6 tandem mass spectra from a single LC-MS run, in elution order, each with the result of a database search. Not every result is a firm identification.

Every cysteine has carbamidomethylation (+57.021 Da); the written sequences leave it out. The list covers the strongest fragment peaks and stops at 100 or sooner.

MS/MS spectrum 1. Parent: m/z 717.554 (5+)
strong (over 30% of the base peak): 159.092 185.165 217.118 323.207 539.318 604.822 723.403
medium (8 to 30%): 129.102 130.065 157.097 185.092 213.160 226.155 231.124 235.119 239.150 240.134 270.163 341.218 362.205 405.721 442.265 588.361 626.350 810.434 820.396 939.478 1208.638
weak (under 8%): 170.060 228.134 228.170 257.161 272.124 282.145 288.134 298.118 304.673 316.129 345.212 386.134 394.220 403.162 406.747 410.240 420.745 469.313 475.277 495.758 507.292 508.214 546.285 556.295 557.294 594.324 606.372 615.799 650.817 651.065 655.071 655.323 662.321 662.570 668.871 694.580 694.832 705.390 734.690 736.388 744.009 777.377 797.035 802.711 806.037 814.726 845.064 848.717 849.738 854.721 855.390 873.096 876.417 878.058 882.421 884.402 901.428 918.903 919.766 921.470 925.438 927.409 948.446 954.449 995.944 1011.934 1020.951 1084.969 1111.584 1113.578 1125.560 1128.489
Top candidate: IVQKHPHTGDTKEEKDKDDQEWESPSPPKPT, probability 99%
Interpreted peaks: [(157.097, "internal-SP-CO"), (159.092, "immonium W"), (185.092, "internal-SP"), (185.165, "a2"), (213.160, "b2"), (217.118, "y2"), (226.155, "b4-H2O^2+"), (228.134, "internal-VQ"), (235.119, "internal-HP"), (257.161, "internal-QK"), (270.163, "y5^2+"), (272.124, "internal-SPS"), (282.145, "internal-PSP"), (288.134, "internal-EW-CO"), (298.118, "internal-EW-H2O"), (304.673, "y6-H2O^2+"), (316.129, "internal-EW"), (323.207, "b3-H2O"), (341.218, "b3"), (345.212, "y3"), (362.205, "y7^2+"), (394.220, "internal-QKH"), (403.162, "internal-WES"), (405.721, "y8^2+"), (410.240, "internal-SPPK"), (420.745, "b7^2+"), (442.265, "y4"), (469.313, "b4"), (507.292, "internal-PSPPK"), (508.214, "internal-PHTGD"), (539.318, "y5"), (557.294, "b10^2+"), (588.361, "b5-H2O"), (606.372, "b5"), (626.350, "y6"), (705.390, "y7-H2O"), (723.403, "y7"), (736.388, "b13^2+"), (777.377, "b20^3+"), (810.434, "y8"), (820.396, "b21^3+"), (882.421, "b22^3+"), (921.470, "y9-H2O"), (925.438, "b23^3+"), (939.478, "y9"), (954.449, "b24^3+"), (1113.578, "b10"), (1125.560, "y10")]

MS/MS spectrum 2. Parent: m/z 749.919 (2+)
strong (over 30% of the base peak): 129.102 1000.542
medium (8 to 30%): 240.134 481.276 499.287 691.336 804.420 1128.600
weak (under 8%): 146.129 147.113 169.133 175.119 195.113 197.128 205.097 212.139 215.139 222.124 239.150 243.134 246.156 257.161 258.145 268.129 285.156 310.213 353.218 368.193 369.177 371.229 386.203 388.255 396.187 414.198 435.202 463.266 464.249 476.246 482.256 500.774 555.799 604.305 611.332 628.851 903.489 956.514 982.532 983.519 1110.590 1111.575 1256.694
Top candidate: LEKQPVLSQTEAR, probability 99%
Interpreted peaks: [(169.133, "internal-PV-CO"), (175.119, "y1"), (197.128, "internal-PV"), (215.139, "a2"), (240.134, "internal-EK-H2O"), (243.134, "b2"), (246.156, "y2"), (257.161, "internal-KQ"), (258.145, "internal-EK"), (310.213, "internal-PVL"), (353.218, "b3-H2O"), (368.193, "internal-EKQ-H2O"), (371.229, "b3"), (386.203, "internal-EKQ"), (476.246, "y4"), (481.276, "b4-H2O"), (482.256, "b4-NH3"), (499.287, "b4"), (500.774, "y9^2+"), (555.799, "y10-H2O^2+"), (604.305, "y5"), (628.851, "y11^2+"), (691.336, "y6"), (804.420, "y7"), (903.489, "y8"), (982.532, "y9-H2O"), (983.519, "y9-NH3"), (1000.542, "y9"), (1110.590, "y10-H2O"), (1111.575, "y10-NH3"), (1128.600, "y10"), (1256.694, "y11")]

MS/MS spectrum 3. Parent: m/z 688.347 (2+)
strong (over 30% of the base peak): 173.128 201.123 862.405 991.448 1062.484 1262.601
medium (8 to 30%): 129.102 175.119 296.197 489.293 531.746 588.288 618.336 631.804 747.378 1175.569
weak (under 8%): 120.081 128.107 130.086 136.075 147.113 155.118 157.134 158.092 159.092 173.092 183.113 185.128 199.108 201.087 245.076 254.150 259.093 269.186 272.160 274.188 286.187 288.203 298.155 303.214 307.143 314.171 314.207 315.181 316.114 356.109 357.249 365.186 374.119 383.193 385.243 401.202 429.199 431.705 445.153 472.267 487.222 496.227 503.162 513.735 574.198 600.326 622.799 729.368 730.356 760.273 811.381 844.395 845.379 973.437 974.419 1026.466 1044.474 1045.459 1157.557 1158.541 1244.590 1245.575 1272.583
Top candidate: ISIAEDEEWKR, probability 80% / ISLAEDEEWKR, probability 20%
Mass alone cannot separate the I and L versions.
Interpreted peaks (top candidate): [(157.134, "internal-IA-CO"), (158.092, "y1-NH3"), (159.092, "immonium W"), (173.092, "internal-AE-CO"), (173.128, "a2"), (175.119, "y1"), (183.113, "b2-H2O"), (185.128, "internal-IA"), (201.087, "internal-AE"), (201.123, "b2"), (245.076, "internal-ED"), (254.150, "internal-SIA-H2O"), (259.093, "internal-EE"), (272.160, "internal-SIA"), (286.187, "y2-NH3"), (296.197, "b3-H2O"), (303.214, "y2"), (314.171, "internal-IAE"), (314.207, "b3"), (315.181, "internal-WK"), (316.114, "internal-AED"), (356.109, "internal-EDE-H2O"), (357.249, "a4"), (365.186, "y5-H2O^2+"), (374.119, "internal-EDE"), (385.243, "b4"), (401.202, "internal-SIAE"), (429.199, "internal-IAED"), (431.705, "y6^2+"), (445.153, "internal-AEDE"), (472.267, "y3-NH3"), (487.222, "y7-H2O^2+"), (489.293, "y3"), (496.227, "y7^2+"), (503.162, "internal-EDEE"), (531.746, "y8^2+"), (588.288, "y9^2+"), (600.326, "y4-H2O"), (618.336, "y4"), (622.799, "y10-H2O^2+"), (631.804, "y10^2+"), (729.368, "y5-H2O"), (730.356, "y5-NH3"), (747.378, "y5"), (844.395, "y6-H2O"), (845.379, "y6-NH3"), (862.405, "y6"), (973.437, "y7-H2O"), (974.419, "y7-NH3"), (991.448, "y7"), (1044.474, "y8-H2O"), (1045.459, "y8-NH3"), (1062.484, "y8"), (1157.557, "y9-H2O"), (1158.541, "y9-NH3"), (1175.569, "y9"), (1244.590, "y10-H2O"), (1245.575, "y10-NH3"), (1262.601, "y10")]

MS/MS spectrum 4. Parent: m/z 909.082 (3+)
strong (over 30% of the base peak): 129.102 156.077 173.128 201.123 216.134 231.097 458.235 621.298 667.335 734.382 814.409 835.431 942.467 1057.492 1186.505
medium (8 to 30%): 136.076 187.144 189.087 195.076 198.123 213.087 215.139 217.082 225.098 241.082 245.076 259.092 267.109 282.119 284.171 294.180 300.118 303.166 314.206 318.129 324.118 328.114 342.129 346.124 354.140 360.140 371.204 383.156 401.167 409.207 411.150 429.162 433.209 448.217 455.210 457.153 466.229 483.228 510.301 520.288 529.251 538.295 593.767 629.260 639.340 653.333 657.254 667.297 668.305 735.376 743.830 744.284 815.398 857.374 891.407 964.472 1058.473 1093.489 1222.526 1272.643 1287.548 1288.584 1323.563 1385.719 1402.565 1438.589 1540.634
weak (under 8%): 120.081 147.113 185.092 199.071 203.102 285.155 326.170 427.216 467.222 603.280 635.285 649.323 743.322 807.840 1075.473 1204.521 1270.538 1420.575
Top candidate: SLLSHEFQDETDTEEETLYSSKH, probability 99%
Interpreted peaks: [(120.081, "immonium F"), (136.076, "immonium Y"), (156.077, "y1"), (173.128, "a2"), (187.144, "internal-TL-CO"), (189.087, "internal-TD-CO"), (198.123, "internal-SK-H2O"), (199.071, "internal-TD-H2O"), (201.123, "b2"), (203.102, "internal-ET-CO"), (213.087, "internal-ET-H2O"), (215.139, "internal-TL"), (216.134, "internal-SK"), (217.082, "internal-TD"), (225.098, "internal-SH"), (231.097, "internal-ET"), (241.082, "internal-EE-H2O"), (245.076, "internal-DE"), (259.092, "internal-EE"), (267.109, "internal-HE"), (284.171, "y2"), (285.155, "internal-SSK-H2O"), (300.118, "internal-TDT-H2O"), (303.166, "internal-SSK"), (314.206, "b3"), (318.129, "internal-TDT"), (328.114, "internal-DET-H2O"), (342.129, "internal-TEE-H2O"), (346.124, "internal-DET"), (354.140, "internal-SHE"), (360.140, "internal-TEE"), (371.204, "y3"), (458.235, "y4"), (466.229, "internal-YSSK"), (467.222, "internal-LSHE"), (510.301, "a5"), (520.288, "b5-H2O"), (529.251, "b9^2+"), (538.295, "b5"), (593.767, "b10^2+"), (621.298, "y5"), (635.285, "b11-H2O^2+"), (649.323, "b6-H2O"), (667.335, "b6"), (734.382, "y6"), (743.322, "b13-H2O^2+"), (743.830, "b13-H2O^2+ M+1"), (814.409, "b7"), (835.431, "y7"), (942.467, "b8"), (964.472, "y8"), (1057.492, "b9")]

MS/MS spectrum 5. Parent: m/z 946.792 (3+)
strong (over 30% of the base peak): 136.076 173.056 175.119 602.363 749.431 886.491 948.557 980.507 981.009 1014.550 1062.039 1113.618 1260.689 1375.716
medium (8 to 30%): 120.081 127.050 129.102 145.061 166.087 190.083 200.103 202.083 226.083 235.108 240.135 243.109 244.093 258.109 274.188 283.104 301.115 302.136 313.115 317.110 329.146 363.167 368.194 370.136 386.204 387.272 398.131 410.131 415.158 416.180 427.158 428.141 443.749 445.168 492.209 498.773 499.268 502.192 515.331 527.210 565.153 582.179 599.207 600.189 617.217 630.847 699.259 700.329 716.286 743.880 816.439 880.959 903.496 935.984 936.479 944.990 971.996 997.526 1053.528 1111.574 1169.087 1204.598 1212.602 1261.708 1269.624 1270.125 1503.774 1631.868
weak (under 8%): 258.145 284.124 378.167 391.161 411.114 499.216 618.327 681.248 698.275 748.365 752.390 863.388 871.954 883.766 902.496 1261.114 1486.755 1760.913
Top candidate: GDQNSDVYAQEKQDFVQHFSQIVR, probability 99%
Interpreted peaks: [(120.081, "immonium F"), (136.076, "immonium Y"), (145.061, "a2"), (173.056, "b2"), (175.119, "y1"), (200.103, "internal-AQ"), (202.083, "internal-NS"), (235.108, "internal-YA"), (240.135, "internal-EK-H2O"), (243.109, "internal-QN"), (244.093, "internal-DQ"), (258.109, "internal-QE"), (258.145, "internal-EK"), (274.188, "y2"), (283.104, "b3-H2O"), (284.124, "internal-SDV-H2O"), (301.115, "b3"), (302.136, "internal-SDV"), (317.110, "internal-NSD"), (329.146, "internal-AQE"), (363.167, "internal-YAQ"), (368.194, "internal-QEK-H2O"), (378.167, "internal-DVY"), (386.204, "internal-QEK"), (387.272, "y3"), (391.161, "internal-QDF"), (398.131, "b4-NH3"), (415.158, "b4"), (416.180, "internal-NSDV"), (443.749, "y7^2+"), (445.168, "internal-DQNS"), (492.209, "internal-YAQE"), (498.773, "y8-H2O^2+"), (499.268, "y8-NH3^2+"), (502.192, "b5"), (515.331, "y4"), (599.207, "b6-H2O"), (600.189, "b6-NH3"), (602.363, "y5"), (617.217, "b6"), (630.847, "y10^2+"), (698.275, "b7-H2O"), (699.259, "b7-NH3"), (716.286, "b7"), (743.880, "y12-NH3^2+"), (749.431, "y6"), (752.390, "y12^2+"), (816.439, "y13^2+"), (871.954, "y14-H2O^2+"), (880.959, "y14^2+"), (886.491, "y7"), (935.984, "y15-H2O^2+"), (936.479, "y15-NH3^2+"), (944.990, "y15^2+"), (971.996, "y16-NH3^2+"), (980.507, "y16^2+"), (981.009, "y16^2+ M+1"), (997.526, "y8-NH3"), (1014.550, "y8"), (1053.528, "y17-NH3^2+"), (1062.039, "y17^2+"), (1111.574, "y18^2+"), (1113.618, "y9"), (1169.087, "y19^2+"), (1212.602, "y20^2+"), (1260.689, "y10"), (1261.114, "y21-NH3^2+"), (1269.624, "y21^2+"), (1270.125, "y21^2+ M+1"), (1375.716, "y11"), (1486.755, "y12-NH3"), (1503.774, "y12"), (1631.868, "y13"), (1760.913, "y14")]

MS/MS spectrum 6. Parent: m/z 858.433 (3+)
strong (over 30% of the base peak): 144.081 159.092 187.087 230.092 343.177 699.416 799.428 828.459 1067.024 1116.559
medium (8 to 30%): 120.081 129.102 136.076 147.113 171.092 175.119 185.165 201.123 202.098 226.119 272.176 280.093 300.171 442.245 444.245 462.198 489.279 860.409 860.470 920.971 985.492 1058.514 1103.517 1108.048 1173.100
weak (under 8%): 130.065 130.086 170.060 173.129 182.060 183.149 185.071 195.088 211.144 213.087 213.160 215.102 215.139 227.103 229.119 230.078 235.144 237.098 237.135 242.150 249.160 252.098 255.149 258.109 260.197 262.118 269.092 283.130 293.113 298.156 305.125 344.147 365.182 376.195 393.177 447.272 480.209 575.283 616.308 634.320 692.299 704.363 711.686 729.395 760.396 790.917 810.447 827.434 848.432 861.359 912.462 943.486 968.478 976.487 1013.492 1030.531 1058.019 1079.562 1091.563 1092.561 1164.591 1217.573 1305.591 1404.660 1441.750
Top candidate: [+42.0106]-WLVYEQDRPLKCDEPILSNR, probability 99%
Interpreted peaks: [(136.076, "immonium Y"), (159.092, "immonium W"), (175.119, "y1"), (376.195, "y3"), (489.279, "y4"), (616.308, "y10^2+"), (699.416, "y6"), (711.686, "y17^3+"), (790.917, "y13-NH3^2+"), (799.428, "y13^2+"), (810.447, "y7-H2O"), (828.459, "y7"), (848.432, "y14-NH3^2+"), (912.462, "y15-NH3^2+"), (920.971, "y15^2+"), (943.486, "y8"), (976.487, "y16-H2O^2+"), (985.492, "y16^2+"), (1058.019, "y17-H2O^2+"), (1058.514, "y17-NH3^2+"), (1067.024, "y17^2+"), (1103.517, "y9"), (1108.048, "y18-NH3^2+"), (1116.559, "y18^2+"), (1164.591, "y19-NH3^2+"), (1173.100, "y19^2+"), (1441.750, "y12")]

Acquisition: The sample comes from Homo sapiens. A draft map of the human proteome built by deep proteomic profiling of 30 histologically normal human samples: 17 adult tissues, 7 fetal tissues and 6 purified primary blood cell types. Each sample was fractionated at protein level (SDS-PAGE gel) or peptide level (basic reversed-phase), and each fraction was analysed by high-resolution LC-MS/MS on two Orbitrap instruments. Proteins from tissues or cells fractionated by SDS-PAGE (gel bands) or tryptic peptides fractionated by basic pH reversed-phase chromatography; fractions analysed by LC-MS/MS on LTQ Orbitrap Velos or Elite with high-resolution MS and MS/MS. Sample details: clinical group: histologically normal; time: fetal; material: liver; extract: basic reversed-phase peptide fractionation; method: basic reversed-phase fractionation, LTQ Orbitrap Elite; fraction: 33. Fragmented using HCD.